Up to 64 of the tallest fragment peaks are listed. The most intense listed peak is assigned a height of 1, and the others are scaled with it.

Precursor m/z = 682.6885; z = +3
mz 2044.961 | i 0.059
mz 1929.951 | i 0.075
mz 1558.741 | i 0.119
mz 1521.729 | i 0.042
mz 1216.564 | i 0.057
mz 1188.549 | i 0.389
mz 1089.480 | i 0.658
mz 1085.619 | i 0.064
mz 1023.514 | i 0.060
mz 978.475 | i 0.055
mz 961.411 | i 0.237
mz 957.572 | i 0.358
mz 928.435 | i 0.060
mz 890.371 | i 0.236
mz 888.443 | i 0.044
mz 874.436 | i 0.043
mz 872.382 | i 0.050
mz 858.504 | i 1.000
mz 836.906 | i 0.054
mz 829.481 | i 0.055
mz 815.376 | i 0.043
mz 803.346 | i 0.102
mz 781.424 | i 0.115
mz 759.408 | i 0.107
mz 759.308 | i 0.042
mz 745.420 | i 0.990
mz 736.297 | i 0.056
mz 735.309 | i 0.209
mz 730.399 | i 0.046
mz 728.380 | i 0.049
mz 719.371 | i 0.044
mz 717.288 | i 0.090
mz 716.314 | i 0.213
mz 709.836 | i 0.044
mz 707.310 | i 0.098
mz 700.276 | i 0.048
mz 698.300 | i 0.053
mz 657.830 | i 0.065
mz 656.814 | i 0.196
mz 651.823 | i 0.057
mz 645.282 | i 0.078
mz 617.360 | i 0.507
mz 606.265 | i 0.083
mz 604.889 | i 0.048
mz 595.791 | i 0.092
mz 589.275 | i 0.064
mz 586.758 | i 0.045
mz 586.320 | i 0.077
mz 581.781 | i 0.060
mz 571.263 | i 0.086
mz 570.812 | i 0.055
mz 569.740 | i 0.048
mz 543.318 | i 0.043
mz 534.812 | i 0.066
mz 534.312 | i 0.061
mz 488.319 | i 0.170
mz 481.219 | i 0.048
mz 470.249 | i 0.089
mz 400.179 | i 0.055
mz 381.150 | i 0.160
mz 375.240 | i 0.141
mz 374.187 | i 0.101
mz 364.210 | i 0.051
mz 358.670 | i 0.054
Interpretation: KAC[Propionamide]PC[Propionamide]ASSAQVLQELLSR (99%)
Modified residues: propionamide on C3 and propionamide on C5
Formula: C85H148N26O28S2
Precursor mass error: +1.9 ppm
Share of listed intensity explained: 67%
From protein: Tenascin-R (TNR, Q92752)
Location: 123-140
Organism: Homo sapiens
Annotation:
b6²⁺: 358.67
y6-H2O²⁺: 364.21
b3: 374.19
y3: 375.24
b9²⁺: 481.22
y4: 488.32
y9-H2O²⁺: 534.31
y9-NH3²⁺: 534.81
y9²⁺: 543.32
y5: 617.36
b5: 645.28
b6-H2O: 698.30
b6: 716.31
y6-NH3: 728.38
y6: 745.42
b7: 803.35
y7: 858.50
b8-H2O: 872.38
b8: 890.37
y8: 957.57
b9: 961.41
y9: 1085.62
b10: 1089.48
b11: 1188.55
b14: 1558.74

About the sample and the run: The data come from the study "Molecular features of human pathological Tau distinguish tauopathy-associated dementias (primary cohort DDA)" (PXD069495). Organism: Homo sapiens. Sample details: material: cerebral cortex; clinical group: chronic traumatic encephalopathy; extract: sarkosyl-insoluble fraction. Cleaved with trypsin. Acquisition was done on timsTOF Pro.